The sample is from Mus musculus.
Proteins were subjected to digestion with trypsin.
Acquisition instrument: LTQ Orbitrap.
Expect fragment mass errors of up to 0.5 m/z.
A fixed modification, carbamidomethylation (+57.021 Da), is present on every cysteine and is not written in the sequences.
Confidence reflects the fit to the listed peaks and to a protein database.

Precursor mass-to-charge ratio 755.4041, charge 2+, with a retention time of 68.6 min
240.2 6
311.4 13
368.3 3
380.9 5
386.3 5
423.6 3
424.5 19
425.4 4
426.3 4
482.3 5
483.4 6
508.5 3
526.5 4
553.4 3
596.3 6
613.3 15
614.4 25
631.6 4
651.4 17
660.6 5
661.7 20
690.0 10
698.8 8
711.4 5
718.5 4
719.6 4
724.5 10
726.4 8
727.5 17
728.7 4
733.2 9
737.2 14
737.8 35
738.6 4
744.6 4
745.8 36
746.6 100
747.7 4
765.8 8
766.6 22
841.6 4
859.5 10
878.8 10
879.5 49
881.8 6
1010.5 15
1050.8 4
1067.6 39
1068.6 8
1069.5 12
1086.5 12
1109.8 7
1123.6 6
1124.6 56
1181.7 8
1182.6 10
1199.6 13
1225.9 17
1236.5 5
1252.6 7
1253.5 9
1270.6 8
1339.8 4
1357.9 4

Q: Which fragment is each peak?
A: [(746.6, "precursor-18^2"), (1124.6, "y11"), (879.5, "y8"), (1067.6, "y10"), (766.6, "y7"), (424.5, "y4"), (651.4, "y6"), (613.3, "y12^2 or b7-18"), (1010.5, "y9"), (311.4, "y3"), (1199.6, "b12"), (1069.5, "b11-17"), (1086.5, "b11"), (690.0, "y14-18^2"), (859.5, "b9"), (1182.6, "b12-17"), (1253.5, "b13-17"), (1270.6, "b13"), (726.4, "b8-18"), (698.8, "y14^2"), (1181.7, "b12-18"), (1252.6, "b13-18"), (240.2, "y2"), (483.4, "b6-17"), (482.3, "b6-18"), (386.3, "b4"), (425.4, "y4 isotope"), (368.3, "b4-18")]

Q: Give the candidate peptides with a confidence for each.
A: IGNTGGMLDNILASK[+6.0201]
Est. probability: 99%

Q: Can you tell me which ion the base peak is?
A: m/z 746.6 corresponds to precursor-18^2, i.e. the whole peptide after loss of water.

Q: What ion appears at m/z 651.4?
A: Peak at m/z 651.4, assigned y6: the last 6 residues (NILASK), charge 1+.

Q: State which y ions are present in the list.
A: y2, y3, y4, y6, y7, y8, y9, y10, y11 and y14.

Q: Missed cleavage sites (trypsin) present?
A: It has none.